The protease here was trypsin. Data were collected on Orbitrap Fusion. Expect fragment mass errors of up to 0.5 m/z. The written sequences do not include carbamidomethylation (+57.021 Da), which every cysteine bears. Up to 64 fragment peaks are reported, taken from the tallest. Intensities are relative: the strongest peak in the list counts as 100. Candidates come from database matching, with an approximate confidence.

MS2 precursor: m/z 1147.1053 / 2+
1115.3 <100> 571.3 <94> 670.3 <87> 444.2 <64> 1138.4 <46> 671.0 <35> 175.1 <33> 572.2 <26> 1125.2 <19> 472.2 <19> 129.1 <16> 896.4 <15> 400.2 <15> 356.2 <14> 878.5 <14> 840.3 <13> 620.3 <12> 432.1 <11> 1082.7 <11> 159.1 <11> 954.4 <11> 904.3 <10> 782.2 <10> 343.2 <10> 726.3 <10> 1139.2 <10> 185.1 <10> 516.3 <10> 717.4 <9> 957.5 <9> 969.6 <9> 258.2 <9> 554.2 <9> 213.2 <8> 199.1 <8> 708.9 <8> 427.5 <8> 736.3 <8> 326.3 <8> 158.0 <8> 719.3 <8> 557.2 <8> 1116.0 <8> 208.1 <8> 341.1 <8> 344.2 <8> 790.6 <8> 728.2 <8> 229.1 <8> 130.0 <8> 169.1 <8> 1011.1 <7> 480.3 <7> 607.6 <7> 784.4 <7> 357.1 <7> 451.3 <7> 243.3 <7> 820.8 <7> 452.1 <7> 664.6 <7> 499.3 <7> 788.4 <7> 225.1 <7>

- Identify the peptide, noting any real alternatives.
  ELLIAIGEDPEREGLVDTPAR
Confidence: 99%

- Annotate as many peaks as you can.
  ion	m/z
y1-17	158.0
y1	175.1
b2-18	225.1
y2-17	229.1
b2	243.3
y3	343.2
b3	356.2
y4	444.2
b4-18	451.3
y10^2	557.2
y12^2	670.3
y15^2	820.8
b9	954.4
y9	957.5
y18^2	969.6
y20^2	1082.7
prec-18^2	1138.4

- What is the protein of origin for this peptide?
  GTP cyclohydrolase 1 (folE, I7FU46), residues 28 to 48.

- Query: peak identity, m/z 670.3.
  It is y12^2 at m/z 670.3: the last 12 residues (PEREGLVDTPAR), charge 2+.